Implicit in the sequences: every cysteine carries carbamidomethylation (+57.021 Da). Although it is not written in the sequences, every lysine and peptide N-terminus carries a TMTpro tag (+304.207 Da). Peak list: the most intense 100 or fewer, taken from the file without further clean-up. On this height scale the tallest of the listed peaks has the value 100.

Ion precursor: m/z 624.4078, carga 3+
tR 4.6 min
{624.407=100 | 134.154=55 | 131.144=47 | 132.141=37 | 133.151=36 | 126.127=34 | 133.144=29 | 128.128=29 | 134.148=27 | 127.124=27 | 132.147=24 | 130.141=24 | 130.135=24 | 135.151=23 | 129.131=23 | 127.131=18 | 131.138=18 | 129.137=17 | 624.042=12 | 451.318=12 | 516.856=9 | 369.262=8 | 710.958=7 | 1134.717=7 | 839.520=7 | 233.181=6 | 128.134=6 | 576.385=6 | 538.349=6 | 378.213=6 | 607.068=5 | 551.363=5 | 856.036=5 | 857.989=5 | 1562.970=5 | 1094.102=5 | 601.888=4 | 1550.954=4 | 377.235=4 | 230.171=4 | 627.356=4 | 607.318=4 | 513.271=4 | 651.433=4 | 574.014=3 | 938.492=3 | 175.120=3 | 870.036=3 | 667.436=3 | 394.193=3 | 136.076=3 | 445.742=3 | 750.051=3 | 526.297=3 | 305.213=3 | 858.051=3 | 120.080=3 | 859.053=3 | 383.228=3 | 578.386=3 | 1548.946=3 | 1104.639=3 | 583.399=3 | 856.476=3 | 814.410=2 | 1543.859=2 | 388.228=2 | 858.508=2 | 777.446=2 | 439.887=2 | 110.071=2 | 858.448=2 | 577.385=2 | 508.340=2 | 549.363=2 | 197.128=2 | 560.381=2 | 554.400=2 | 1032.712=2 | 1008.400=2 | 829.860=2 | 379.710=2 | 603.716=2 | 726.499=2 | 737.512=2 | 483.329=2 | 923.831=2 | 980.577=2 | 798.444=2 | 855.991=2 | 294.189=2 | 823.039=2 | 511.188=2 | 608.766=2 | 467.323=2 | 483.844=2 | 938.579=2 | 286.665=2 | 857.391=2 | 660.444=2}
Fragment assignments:
y1 +K	451.318
y2 +S	538.349
y3 +I	651.433
y5 +ST	839.520
y6 +V	938.579
y8 +PV	1134.717
b1 +K	737.512
b1++	369.262
b3++ +PV	467.323
b4 +V	1032.712
b4++	516.856
b5++ +S	560.381
b7++ +TI	667.436
b8++ +S	710.958
b4-NH3++	508.340
b5-H2O++	551.363
b6-H2O++	601.888
p+++	624.407
internal PVVS	383.228
tag ion	305.213
reporter ion	126.127
reporter ion	127.124
reporter ion	127.131
reporter ion	128.128
reporter ion	128.134
reporter ion	129.131
reporter ion	129.137
reporter ion	130.135
reporter ion	130.141
reporter ion	131.138
reporter ion	131.144
reporter ion	132.141
reporter ion	132.147
reporter ion	133.144
reporter ion	133.151
reporter ion	134.148
reporter ion	134.154
reporter ion	135.151
Peptide candidates:
  KPVVSTISK: 0.99
Elemental formula: C67[13C]21H154N14[15N]6O22 | Calculated mass: 1870.2073 Da | Intensity explained: 79% | Species: Homo sapiens | Measured neutral mass: 1870.202 Da | Order not shown by the fragments: P2-V3

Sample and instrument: Sample from Homo sapiens. Recorded for this sample: run type: fraction series; material: spinal cord tissue; extract: high-pH reversed-phase peptide fraction; fraction: 43. The peptides result from digestion with trypsin. Spectra from Orbitrap Astral, fragmentation method HCD.